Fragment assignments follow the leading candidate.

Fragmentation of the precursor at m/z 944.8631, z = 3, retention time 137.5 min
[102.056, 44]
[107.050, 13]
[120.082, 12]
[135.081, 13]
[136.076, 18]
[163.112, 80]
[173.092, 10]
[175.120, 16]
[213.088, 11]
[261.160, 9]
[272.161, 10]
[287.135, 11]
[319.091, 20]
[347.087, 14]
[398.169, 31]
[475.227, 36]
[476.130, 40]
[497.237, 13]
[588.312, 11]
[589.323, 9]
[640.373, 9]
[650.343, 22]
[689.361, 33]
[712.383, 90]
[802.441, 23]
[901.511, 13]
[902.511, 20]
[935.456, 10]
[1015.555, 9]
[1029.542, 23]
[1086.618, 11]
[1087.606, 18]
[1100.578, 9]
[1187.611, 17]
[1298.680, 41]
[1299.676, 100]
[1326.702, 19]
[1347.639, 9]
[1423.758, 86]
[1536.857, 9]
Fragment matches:
102.056,imm E
173.092,b2
175.120,y1
272.161,b3
640.373,b7-H2O
712.383,y13++
1015.555,y9
1326.702,y12
1423.758,y13
1536.857,y14
Candidate peptides:
1. TAVALTTPDITLVLPPDVIQQEASALR, fairly confident, 90%
PTMs: none
Monoisotopic mass: 2831.5644 Da
Mass error: +1.1 ppm
Share of listed intensity explained: 30%
Backbone bonds with an ion: 7 of 26
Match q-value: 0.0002
Protein match: Polyamine deacetylase HDAC10 (HDAC10, Q969S8)
Protein positions: 412-438
Measured neutral mass: 2831.567 Da
Residues the ladder does not order: T1-A2, A4-V13, P16-V18, I19-L26

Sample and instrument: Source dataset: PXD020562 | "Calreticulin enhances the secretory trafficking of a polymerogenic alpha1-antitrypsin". The biological source of the sample is Homo sapiens. The sample: strain: Huh7.5; material: hepatoma cells; treatment: transfected with eYFP-ATZ; extract: GFP-Trap pull-down of eYFP-ATZ. Proteolysis: trypsin. The technique used to fragment the peptides was HCD.